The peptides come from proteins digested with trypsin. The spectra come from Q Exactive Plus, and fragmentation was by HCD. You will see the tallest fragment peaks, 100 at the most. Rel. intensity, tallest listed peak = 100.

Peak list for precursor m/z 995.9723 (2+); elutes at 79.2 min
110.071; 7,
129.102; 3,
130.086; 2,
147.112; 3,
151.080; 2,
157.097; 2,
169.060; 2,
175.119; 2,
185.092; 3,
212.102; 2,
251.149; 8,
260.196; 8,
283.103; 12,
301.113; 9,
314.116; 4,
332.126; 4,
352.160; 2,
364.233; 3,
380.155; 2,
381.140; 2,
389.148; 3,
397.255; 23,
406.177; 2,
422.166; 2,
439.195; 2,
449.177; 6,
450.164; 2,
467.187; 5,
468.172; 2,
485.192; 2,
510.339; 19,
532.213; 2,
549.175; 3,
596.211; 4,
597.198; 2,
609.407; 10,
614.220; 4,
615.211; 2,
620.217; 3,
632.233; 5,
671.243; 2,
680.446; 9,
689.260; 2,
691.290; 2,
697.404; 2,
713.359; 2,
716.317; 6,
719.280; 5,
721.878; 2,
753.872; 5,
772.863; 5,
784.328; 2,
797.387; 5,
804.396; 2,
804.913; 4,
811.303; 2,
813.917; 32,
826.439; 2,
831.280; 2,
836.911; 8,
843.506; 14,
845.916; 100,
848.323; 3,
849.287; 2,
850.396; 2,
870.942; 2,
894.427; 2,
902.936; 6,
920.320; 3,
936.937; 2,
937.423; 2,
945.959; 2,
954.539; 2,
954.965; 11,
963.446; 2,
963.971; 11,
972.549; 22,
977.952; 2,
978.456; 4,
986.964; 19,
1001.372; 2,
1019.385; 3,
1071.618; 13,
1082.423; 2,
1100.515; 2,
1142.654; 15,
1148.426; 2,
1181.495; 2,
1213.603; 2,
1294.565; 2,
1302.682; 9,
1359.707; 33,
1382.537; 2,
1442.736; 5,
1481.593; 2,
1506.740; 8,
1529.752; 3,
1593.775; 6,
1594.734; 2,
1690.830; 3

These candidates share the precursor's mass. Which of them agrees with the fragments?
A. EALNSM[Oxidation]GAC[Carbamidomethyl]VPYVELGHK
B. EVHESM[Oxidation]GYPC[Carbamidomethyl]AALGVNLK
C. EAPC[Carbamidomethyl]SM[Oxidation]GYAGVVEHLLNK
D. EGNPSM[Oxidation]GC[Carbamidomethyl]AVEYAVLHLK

EGNPSM[Oxidation]GC[Carbamidomethyl]AVEYAVLHLK, choice D.

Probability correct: 99%
Peak annotations: 147.112 -> y(1) | 260.196 -> y(2) | 397.255 -> y(3) | 510.339 -> y(4) | 609.407 -> y(5) | 680.446 -> y(6) | 843.506 -> y(7) | 972.549 -> y(8) | 1071.618 -> y(9) | 1142.654 -> y(10) | 1302.682 -> y(11) | 1359.707 -> y(12) | 1506.740 -> y(13) | 753.872 -> y(13)^2 | 1593.775 -> y(14) | 797.387 -> y(14)^2 | 1690.830 -> y(15) | 845.916 -> y(15)^2 | 902.936 -> y(16)^2 | 301.113 -> b(3) | 485.192 -> b(5) | 632.233 -> b(6) | 689.260 -> b(7) | 849.287 -> b(8) | 920.320 -> b(9) | 1019.385 -> b(10) | 1148.426 -> b(11) | 1382.537 -> b(13) | 1481.593 -> b(14) | 129.102 -> y(1)-H2O | 130.086 -> y(1)-NH3 | 954.539 -> y(8)-H2O | 1442.736 -> y(13)-CH4SO | 721.878 -> y(13)-CH4SO^2 | 813.917 -> y(15)-CH4SO^2 | 836.911 -> y(15)-H2O^2 | 870.942 -> y(16)-CH4SO^2 | 894.427 -> y(16)-NH3^2 | 169.060 -> b(2)-H2O | 283.103 -> b(3)-H2O | 380.155 -> b(4)-H2O | 381.140 -> b(4)-NH3 | 467.187 -> b(5)-H2O | 468.172 -> b(5)-NH3 | 614.220 -> b(6)-H2O | 615.211 -> b(6)-NH3 | 671.243 -> b(7)-H2O | 831.280 -> b(8)-H2O | 1001.372 -> b(10)-H2O | 963.971 -> p-CH4SO^2 | 986.964 -> p-H2O^2 | 157.097 -> int(PS-CO) | 185.092 -> int(PS) | 212.102 -> int(NP) | 251.149 -> int(LH) | 314.116 -> int(PSM[Oxidation]-H2O) | 332.126 -> int(PSM[Oxidation]) | 364.233 -> int(LHL) | 389.148 -> int(PSM[Oxidation]G) | 549.175 -> int(PSM[Oxidation]GC[Carbamidomethyl]) | 620.217 -> int(PSM[Oxidation]GC[Carbamidomethyl]A) | 110.071 -> Imm-H